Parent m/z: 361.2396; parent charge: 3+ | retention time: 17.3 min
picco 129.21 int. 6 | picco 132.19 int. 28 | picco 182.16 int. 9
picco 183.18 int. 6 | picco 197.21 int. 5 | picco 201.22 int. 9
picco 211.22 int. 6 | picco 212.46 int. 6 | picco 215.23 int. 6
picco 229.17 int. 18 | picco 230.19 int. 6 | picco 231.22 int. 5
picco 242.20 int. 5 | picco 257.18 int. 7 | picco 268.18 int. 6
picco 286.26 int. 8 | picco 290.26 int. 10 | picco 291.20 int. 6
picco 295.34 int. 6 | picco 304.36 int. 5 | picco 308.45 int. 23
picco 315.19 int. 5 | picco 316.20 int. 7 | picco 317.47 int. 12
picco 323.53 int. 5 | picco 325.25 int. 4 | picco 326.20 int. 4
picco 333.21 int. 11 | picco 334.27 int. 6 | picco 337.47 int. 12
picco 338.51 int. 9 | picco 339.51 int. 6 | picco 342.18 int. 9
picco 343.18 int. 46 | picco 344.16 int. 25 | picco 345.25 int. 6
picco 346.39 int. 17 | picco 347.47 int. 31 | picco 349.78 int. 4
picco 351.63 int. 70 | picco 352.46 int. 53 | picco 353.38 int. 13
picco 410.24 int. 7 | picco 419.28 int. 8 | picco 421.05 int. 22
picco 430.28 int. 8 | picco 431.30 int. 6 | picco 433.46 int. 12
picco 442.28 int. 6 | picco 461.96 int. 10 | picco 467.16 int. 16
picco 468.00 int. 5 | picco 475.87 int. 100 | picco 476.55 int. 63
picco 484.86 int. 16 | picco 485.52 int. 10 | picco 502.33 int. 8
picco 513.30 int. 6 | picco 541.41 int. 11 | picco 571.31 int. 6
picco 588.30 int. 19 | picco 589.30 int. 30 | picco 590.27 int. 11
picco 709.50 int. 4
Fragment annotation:
m/z 132.19: y1
m/z 242.20: b2
m/z 346.39: y3
m/z 419.28: b7²⁺
m/z 421.05: y7²⁺
m/z 475.87: b8²⁺
m/z 484.86: y8²⁺
m/z 502.33: y4
Likeliest peptide: LKPIQRTIL
P(correct): 95%
Elemental formula: C50H92N14O12 | Precursor mass error: -4.6 ppm | Share of listed intensity explained: 22% | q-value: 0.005 | Stretches of unproven order: P3-Q5

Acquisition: Species sampled: Homo sapiens. Sample conditions: strain: MCF-10A; material: cells, GFP-CELF1 immunoprecipitate gel band; genotype: overexpression of GFP-tagged wild-type CELF1; extract: chymotrypsin digest. For digestion, chymotrypsin was used. The spectra come from Orbitrap Fusion Lumos, and fragmentation was by CID. Fragment m/z values are accurate only to about 0.5.